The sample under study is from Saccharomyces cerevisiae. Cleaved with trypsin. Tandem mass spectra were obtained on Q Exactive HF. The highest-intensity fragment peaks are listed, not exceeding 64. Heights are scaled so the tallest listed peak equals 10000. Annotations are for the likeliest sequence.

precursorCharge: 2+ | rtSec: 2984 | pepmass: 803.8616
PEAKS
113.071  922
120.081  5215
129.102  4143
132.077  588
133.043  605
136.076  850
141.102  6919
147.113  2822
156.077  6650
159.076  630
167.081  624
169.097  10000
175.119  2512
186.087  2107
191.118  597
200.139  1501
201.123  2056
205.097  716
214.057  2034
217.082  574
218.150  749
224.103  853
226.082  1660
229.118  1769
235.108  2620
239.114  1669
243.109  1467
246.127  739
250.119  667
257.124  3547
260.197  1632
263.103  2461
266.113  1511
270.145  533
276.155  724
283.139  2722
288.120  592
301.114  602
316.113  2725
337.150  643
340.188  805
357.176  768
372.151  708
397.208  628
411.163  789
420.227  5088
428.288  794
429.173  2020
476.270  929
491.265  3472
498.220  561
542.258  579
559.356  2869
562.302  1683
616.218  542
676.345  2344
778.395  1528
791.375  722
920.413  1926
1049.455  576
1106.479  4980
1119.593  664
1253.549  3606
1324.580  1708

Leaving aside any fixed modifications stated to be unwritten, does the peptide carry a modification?
Yes, the peptide is modified: carbamidomethylation on C13.

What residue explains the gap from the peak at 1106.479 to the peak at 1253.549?
The separation is 147.070, consistent with phenylalanine (F) at residue mass 147.068.

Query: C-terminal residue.
Lysine [K].

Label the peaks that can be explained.
120.081 immonium F, 129.102 y1-H2O+, 133.043 immonium C(cam), 147.113 y1+, 186.087 b2+, 257.124 int(NAA), 260.197 y2+, 266.113 b3-NH3+, 283.139 b3+, 301.114 int(DNA), 316.113 int(GEE), 337.150 b4-NH3+, 372.151 int(DNAA), 420.227 y3+, 491.265 y4+, 562.302 y5+, 676.345 y6+, 791.375 y7+, 920.413 y8+, 1049.455 y9+, 1106.479 y10+, 1253.549 y11+, 1324.580 y12+

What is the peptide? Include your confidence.
NAPAFGEEDNAAC[Carbamidomethyl]LK - 99%

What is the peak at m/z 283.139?
Identity of m/z 283.139: b3+ - the first 3 residues (NAP), charge 1+.

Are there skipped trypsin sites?
Missed cleavages: none.

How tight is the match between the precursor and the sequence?
The m/z should be 803.8619 in theory, so the error is -0.4 ppm.